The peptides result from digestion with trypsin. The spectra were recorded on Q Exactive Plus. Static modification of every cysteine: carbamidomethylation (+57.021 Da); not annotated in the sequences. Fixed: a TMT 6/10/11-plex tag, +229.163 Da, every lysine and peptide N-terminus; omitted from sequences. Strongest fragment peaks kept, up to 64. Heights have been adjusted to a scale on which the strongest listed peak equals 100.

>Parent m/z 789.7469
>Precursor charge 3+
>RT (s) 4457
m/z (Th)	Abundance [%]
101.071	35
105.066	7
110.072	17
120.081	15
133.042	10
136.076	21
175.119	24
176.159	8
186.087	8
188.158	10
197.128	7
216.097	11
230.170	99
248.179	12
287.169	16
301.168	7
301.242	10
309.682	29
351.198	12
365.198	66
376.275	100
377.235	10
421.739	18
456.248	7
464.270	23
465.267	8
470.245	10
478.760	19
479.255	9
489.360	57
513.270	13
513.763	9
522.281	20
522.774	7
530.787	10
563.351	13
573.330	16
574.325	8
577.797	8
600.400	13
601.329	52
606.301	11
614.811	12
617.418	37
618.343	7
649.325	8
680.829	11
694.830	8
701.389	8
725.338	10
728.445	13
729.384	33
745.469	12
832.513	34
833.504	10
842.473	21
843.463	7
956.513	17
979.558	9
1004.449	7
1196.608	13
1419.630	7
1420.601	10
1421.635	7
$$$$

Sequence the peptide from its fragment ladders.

The precursor ion (m/z 789.7469, charge 3+) has a neutral mass of 2366.219 Da.

Take water plus a proton (19.018) as the start and read the y series from the C-terminus:
y1 376.275: +357.257 = K(+229.16)
y2 489.360: +113.085 = L/I
y3 617.418: +128.058 = Q
y4 745.469: +128.051 = Q
y5 832.513: +87.044 = S
Last y ion to whole peptide (MH+): 1534.71 = a gap (residues unknown)

b fragments, read from the N-terminus, starting with one proton (1.007):
b1 377.235: +376.228 = F with the terminal +229.16
b2 464.270: +87.035 = S
b3 601.329: +137.059 = H
b4 729.384: +128.055 = Q
b5 842.473: +113.089 = L/I
b6 956.513: +114.040 = N

Joining the ladders at b 956.513 and y 832.513: 579.21 = a gap (residues unknown)

What the steps support is FSHQLN[579.21]SQQLK; they leave the rest open. Mass does not tell L from I, so L stands for either.

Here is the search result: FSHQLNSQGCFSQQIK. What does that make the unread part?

579.21 Da is SQGC(cam)F, whose residues add up to 579.211.
Calculated mass 2366.221 Da; observed 2366.219 Da.

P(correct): 99%
Peak assignments:
376.275 → y1
489.360 → y2
617.418 → y3
745.469 → y4
832.513 → y5
377.235 → b1
464.270 → b2
601.329 → b3
301.168 → b3++
729.384 → b4
365.198 → b4++
842.473 → b5
421.739 → b5++
956.513 → b6
478.760 → b6++
522.281 → b7++
614.811 → b9++
694.830 → b10++
600.400 → y3-NH3
728.445 → y4-NH3
470.245 → b6-NH3++
513.270 → b7-H2O++
513.763 → b7-NH3++
577.797 → b8-NH3++
606.301 → b9-NH3++
573.330 → a3
701.389 → a4
186.087 → QG internal
216.097 → SQ internal
101.071 → Q immonium
110.072 → H immonium
120.081 → F immonium
133.042 → C(cam) immonium
230.170 → intact tag